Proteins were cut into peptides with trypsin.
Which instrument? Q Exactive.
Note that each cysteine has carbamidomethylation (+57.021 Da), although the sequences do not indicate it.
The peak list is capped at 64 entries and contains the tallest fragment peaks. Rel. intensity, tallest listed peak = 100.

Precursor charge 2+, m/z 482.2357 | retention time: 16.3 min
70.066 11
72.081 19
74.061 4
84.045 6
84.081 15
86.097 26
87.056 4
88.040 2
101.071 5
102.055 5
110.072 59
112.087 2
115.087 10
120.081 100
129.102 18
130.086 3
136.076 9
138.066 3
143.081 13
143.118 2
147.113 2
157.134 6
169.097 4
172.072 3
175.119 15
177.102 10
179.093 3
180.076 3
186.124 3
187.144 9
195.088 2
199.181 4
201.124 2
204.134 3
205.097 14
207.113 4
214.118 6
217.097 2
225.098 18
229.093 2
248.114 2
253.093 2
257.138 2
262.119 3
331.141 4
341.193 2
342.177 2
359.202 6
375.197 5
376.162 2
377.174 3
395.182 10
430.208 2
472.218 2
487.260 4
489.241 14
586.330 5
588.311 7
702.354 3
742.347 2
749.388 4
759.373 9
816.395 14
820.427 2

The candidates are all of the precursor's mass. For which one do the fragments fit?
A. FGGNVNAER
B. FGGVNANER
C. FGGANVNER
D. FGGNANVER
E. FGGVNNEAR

A (FGGNVNAER).

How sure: 0.99
Labelled peaks: 72.081 (imm. V), 84.045 (imm. E-H2O), 87.056 (imm. N), 102.055 (imm. E), 112.087 (imm. R-NH3), 120.081 (imm. F), 172.072 (GN internal), 175.119 (y1), 177.102 (a2), 186.124 (NV-CO internal), 205.097 (b2), 214.118 (NV internal), 229.093 (GGN internal), 262.119 (b3), 375.197 (y3), 376.162 (b4), 472.218 (y4-NH3), 489.241 (y4), 588.311 (y5), 702.354 (y6), 742.347 (y7-NH3), 759.373 (y7), 816.395 (y8)